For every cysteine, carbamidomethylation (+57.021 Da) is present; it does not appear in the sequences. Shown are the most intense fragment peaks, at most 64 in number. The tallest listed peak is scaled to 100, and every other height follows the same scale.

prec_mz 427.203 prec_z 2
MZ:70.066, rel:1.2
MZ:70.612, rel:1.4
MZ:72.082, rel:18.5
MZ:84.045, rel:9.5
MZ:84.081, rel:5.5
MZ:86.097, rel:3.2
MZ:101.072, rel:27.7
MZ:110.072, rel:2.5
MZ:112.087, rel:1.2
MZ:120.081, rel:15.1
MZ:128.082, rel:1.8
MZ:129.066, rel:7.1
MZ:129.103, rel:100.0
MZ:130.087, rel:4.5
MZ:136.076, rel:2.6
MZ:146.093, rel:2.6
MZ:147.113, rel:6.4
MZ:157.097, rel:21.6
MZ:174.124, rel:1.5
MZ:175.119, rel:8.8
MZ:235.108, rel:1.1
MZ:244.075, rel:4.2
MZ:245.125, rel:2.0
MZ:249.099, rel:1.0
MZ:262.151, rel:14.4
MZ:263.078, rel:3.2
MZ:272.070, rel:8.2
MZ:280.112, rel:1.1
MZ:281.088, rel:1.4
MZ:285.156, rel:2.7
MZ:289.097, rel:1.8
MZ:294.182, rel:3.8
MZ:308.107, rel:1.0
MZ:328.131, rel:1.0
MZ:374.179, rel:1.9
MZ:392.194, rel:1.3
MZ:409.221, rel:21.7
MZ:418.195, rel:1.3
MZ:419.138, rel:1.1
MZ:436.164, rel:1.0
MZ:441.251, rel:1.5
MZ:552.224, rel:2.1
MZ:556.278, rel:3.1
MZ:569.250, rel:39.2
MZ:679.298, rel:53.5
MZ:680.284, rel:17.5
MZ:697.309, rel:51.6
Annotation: 175.119 (y1), 262.151 (y2), 409.221 (y3), 569.250 (y4), 697.309 (y5), 157.097 (b2), 285.156 (b3), 245.125 (y2-NH3), 392.194 (y3-NH3), 552.224 (y4-NH3), 680.284 (y5-NH3), 129.103 (a2), 418.195 (precursor-H2O^2+), 235.108 (internal FS), 280.112 (internal CF-CO), 289.097 (internal QC), 308.107 (internal CF), 436.164 (internal QCF), 72.082 (imm(V)), 84.045 (imm(Q-NH3)), 101.072 (imm(Q)), 112.087 (imm(R-NH3)), 120.081 (imm(F))
ID: GVQCFSR
ID confidence: almost certain, 98%
Monoisotopic mass: 852.3912 Da
Intensity explained: 74%
Cleavages seen: 5 of 6
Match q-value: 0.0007
Species: Aequorea victoria
Cleavage: one end was not made by the enzyme
Residues the ladder does not order: G1-V2

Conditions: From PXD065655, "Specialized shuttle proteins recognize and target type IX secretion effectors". Species sampled: Flavobacterium johnsoniae. Sample details: strain: CJ1827 (streptomycin-resistant derivative of ATCC 17061); material: cell lysate; medium: Casitone Yeast Extract (CYE); extract: anti-GFP co-immunoprecipitation after DSSO cross-linking. Protease used: trypsin. Spectra from Q Exactive Plus. Multiply charged fragments may be listed at their singly charged m/z, since the data were charge-deconvoluted.